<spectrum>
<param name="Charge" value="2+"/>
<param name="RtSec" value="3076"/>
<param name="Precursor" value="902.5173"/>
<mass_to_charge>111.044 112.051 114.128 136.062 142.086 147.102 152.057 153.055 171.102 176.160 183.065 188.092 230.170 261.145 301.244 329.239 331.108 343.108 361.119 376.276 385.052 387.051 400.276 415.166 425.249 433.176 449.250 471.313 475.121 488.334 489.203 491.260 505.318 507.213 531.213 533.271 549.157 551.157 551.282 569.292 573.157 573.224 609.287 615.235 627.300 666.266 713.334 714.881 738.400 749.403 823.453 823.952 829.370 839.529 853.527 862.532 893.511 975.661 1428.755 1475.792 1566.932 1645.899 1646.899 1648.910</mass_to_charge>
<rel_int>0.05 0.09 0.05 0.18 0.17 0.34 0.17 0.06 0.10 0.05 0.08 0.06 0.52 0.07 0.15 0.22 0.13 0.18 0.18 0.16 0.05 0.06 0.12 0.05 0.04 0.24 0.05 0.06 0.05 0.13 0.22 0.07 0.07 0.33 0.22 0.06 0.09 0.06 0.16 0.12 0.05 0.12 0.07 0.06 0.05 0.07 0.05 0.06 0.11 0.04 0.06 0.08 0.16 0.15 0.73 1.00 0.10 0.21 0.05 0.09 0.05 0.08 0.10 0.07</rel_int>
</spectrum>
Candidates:
1. [TMT6plex]-VAAY[Phospho]DK[TMT6plex]LEK[TMT6plex] - 99%
Modified residues: a TMT 6/10/11-plex tag on the N-terminus, phosphorylation on Y4, a TMT 6/10/11-plex tag on K6 and a TMT 6/10/11-plex tag on K9
Formula: C71[13C]12H138N14[15N]3O24P
Calculated mass: 1803.0152 Da
Species: Homo sapiens
Observed mass: 1803.020 Da
Stretches of unproven order: Y4-D5, K6-L7
Fragment ions: {"230.170": "whole tag", "301.244": "a1", "329.239": "b1", "376.276": "y1", "400.276": "b2", "471.313": "b3", "488.334": "y4²⁺", "505.318": "y2", "714.881": "b8²⁺", "738.400": "y8²⁺", "829.370": "b5", "853.527": "p-H3PO4²⁺", "893.511": "p-H2O²⁺", "975.661": "y4", "1428.755": "b8", "1475.792": "y8"}

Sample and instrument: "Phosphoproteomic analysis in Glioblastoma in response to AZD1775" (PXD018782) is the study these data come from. Source organism: Homo sapiens. Digest: trypsin. Peptides were fragmented with HCD.